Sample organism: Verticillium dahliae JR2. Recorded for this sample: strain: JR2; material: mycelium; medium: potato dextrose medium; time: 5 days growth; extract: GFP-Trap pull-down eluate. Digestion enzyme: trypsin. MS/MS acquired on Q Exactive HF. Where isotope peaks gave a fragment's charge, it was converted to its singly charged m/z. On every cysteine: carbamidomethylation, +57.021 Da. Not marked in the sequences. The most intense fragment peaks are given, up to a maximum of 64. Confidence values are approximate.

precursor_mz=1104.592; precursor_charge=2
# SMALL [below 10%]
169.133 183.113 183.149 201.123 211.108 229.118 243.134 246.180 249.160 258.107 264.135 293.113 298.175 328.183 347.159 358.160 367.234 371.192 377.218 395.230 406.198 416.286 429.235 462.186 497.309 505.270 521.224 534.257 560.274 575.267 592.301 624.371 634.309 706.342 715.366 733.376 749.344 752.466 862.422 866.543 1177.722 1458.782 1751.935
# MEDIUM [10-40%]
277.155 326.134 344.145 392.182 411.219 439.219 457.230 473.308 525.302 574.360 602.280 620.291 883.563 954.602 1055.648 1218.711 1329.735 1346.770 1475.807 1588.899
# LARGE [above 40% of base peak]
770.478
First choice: EVDLYLEQYTALPVTGGIVK
Probability: 0.99
Chemical formula: C102H162N22O32
Share of listed intensity explained: 82%
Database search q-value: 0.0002
Annotation:
* 201.123 = a2
* 211.108 = b2-H2O
* 229.118 = b2
* 243.134 = LE internal
* 246.180 = y2
* 249.160 = LY-CO internal
* 258.107 = EQ internal
* 277.155 = LY internal
* 298.175 = PVT internal
* 326.134 = b3-H2O
* 344.145 = b3
* 371.192 = LEQ internal
* 392.182 = DLY internal
* 406.198 = YLE internal
* 416.286 = y4
* 429.235 = a4
* 439.219 = b4-H2O
* 457.230 = b4
* 473.308 = y5
* 505.270 = DLYL internal
* 525.302 = PVTGGI internal
* 534.257 = YLEQ internal
* 574.360 = y6
* 592.301 = a5
* 602.280 = b5-H2O
* 620.291 = b5
* 715.366 = b6-H2O
* 733.376 = b6
* 752.466 = y8-H2O
* 770.478 = y8
* 862.422 = b7
* 866.543 = y9-NH3
* 883.563 = y9
* 954.602 = y10
* 1055.648 = y11
* 1218.711 = y12
* 1329.735 = y13-NH3
* 1346.770 = y13
* 1458.782 = y14-NH3
* 1475.807 = y14
* 1588.899 = y15